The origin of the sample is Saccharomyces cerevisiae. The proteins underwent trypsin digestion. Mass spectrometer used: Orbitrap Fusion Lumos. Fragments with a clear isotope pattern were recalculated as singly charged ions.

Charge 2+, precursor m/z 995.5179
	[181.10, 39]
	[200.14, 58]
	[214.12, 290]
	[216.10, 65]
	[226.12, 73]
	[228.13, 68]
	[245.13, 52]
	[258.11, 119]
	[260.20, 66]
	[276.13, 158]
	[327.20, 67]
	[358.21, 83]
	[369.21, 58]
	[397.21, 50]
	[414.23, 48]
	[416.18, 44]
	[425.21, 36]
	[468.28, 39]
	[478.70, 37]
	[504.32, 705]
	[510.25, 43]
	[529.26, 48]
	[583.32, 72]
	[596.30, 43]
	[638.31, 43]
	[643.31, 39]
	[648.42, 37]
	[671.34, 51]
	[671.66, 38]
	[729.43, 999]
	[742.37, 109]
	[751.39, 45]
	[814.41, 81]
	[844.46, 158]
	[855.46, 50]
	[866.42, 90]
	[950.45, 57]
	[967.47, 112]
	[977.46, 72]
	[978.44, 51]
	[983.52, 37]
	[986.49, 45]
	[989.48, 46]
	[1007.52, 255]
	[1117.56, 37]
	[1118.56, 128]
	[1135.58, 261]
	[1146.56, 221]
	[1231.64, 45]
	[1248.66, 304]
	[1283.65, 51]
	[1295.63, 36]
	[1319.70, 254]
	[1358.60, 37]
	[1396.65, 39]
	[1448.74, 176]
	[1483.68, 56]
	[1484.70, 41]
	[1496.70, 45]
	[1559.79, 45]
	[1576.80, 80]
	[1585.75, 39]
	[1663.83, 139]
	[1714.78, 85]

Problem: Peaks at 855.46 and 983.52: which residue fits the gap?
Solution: Between the peaks lies a gap of 128.06, matching glutamine (Q), for which the residue mass is 128.06.

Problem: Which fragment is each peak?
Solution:
  200.14 internal NL-CO
  214.12 b2
  216.10 internal SQ
  226.12 internal PQ
  228.13 internal NL
  245.13 internal PF
  258.11 internal QE
  260.20 y2
  327.20 b3
  358.21 internal PFL
  397.21 b4-NH3
  414.23 b4
  416.18 internal SQEA
  504.32 y4
  583.32 internal PQPFL
  671.34 b6
  729.43 y6
  742.37 b7
  844.46 y7
  855.46 b8
  983.52 b9
  1007.52 y8
  1117.56 y9-H2O
  1118.56 y9-NH3
  1135.58 y9
  1231.64 y10-NH3
  1248.66 y10
  1319.70 y11
  1448.74 y12
  1559.79 y13-NH3
  1576.80 y13
  1663.83 y14

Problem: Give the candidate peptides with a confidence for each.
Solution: VNLSQEALQYDPQPFLK 0.99

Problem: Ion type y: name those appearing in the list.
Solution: y2, y4, y6, y7, y8, y9, y10, y11, y12, y13 and y14.

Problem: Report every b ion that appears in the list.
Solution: b2, b3, b4, b6, b7, b8 and b9.

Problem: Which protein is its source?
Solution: Pre-mRNA-splicing factor SNU114 (SNU114, P36048), residues 406 to 422.